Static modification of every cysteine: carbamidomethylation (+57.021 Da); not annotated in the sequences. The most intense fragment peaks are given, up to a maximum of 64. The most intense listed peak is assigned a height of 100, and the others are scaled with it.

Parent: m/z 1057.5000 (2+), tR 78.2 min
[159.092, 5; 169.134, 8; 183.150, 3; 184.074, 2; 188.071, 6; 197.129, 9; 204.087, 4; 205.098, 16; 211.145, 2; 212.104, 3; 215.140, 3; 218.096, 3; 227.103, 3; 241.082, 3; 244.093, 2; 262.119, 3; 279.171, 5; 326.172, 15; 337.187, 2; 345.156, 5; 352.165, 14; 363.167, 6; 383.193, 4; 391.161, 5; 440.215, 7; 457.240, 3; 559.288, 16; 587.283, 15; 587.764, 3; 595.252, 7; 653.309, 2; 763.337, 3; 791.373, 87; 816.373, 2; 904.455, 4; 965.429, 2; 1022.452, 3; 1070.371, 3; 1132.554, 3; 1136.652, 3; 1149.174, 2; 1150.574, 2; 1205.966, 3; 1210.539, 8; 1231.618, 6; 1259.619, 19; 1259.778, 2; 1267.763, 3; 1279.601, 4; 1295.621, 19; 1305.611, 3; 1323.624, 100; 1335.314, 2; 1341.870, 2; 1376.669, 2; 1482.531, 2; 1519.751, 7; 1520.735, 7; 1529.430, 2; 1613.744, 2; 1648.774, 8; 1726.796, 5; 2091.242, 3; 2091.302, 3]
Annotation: [(1323.624, "b13"), (791.373, "y7"), (1259.619, "b13-CH4SO"), (1295.621, "a13"), (205.098, "y1"), (559.288, "b5"), (326.172, "internal-PVE"), (587.283, "internal-PVEGGF"), (352.165, "y2"), (197.129, "internal-PV"), (1648.774, "b16"), (1210.539, "b12"), (169.134, "internal-PV-CO"), (595.252, "y5"), (1519.751, "b15"), (440.215, "internal-PVEGG"), (159.092, "imm(W)"), (391.161, "internal-EGGF"), (904.455, "y8"), (383.193, "internal-PVEG"), (215.140, "internal-TL"), (262.119, "internal-GGF"), (1022.452, "b10"), (1305.611, "b13-H2O"), (763.337, "b7"), (183.150, "internal-LP-CO"), (244.093, "internal-EGG"), (965.429, "b9"), (211.145, "internal-LP"), (653.309, "b13-H2O 2+"), (816.373, "b16-NH3 2+")]
Matches:
* LSDRSGM[+15.9949]TTGSTLPVEGGFW (99%)
Molecular formula: C91H140N24O32S | Theoretical neutral mass: 2112.9786 Da | Precursor mass error: +3.2 ppm | Backbone bonds with an ion: 10 of 19 | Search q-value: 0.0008 | Precursor neutral mass: 2112.985 Da | Order taken from the database: L1-S5, G6-M7, S11-T12, P14-V15

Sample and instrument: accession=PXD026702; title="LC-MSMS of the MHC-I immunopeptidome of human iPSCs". This sample is of Homo sapiens origin. The study profiles MHC class I-presented peptides of human induced pluripotent stem cells to find pluripotency-associated peptides that could serve as shared tumor-specific antigens. Three iPSC lines were analysed either untreated or after interferon gamma treatment to raise MHC-I levels, each in two technical injections. The samples were not digested with a protease. Acquired on Q Exactive HF.